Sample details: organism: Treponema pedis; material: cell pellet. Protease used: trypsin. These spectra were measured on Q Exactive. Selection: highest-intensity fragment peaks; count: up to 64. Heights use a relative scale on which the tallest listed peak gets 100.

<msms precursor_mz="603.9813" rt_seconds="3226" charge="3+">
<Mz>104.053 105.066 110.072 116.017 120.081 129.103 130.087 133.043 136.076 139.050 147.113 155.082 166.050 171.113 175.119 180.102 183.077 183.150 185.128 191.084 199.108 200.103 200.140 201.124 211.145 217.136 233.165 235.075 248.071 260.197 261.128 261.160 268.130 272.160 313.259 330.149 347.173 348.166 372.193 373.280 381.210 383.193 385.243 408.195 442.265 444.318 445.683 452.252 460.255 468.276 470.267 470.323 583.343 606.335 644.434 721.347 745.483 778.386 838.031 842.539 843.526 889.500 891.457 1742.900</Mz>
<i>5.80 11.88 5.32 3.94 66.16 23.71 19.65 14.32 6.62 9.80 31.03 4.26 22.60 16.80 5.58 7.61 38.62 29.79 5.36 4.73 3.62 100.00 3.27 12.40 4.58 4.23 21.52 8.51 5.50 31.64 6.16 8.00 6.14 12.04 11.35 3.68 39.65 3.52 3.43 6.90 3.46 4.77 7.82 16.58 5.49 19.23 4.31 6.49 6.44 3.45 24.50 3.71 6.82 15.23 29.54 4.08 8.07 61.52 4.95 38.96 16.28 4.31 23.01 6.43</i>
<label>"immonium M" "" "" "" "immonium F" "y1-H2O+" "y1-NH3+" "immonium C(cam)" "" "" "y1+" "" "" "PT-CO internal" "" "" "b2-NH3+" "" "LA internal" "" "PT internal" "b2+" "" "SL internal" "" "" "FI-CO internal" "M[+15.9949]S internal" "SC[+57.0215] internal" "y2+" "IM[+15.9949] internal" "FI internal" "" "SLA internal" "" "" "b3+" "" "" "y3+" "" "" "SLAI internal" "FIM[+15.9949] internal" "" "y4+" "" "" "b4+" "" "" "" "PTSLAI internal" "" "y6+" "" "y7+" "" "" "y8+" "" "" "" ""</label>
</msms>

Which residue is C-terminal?
Lysine, symbol K.

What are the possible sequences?
- AQFIM[+15.9949]SC[+57.0215]NPTSLAILK (confidence 0.99)

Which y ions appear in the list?
y1, y2, y3, y4, y6, y7 and y8.

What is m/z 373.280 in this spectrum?
The peak at m/z 373.280 belongs to y3+, i.e. the last 3 residues (ILK), charge 1+.

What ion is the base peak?
Peak m/z 200.103 -> b2+: the first 2 residues (AQ), charge 1+.

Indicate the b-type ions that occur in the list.
b2, b3 and b4.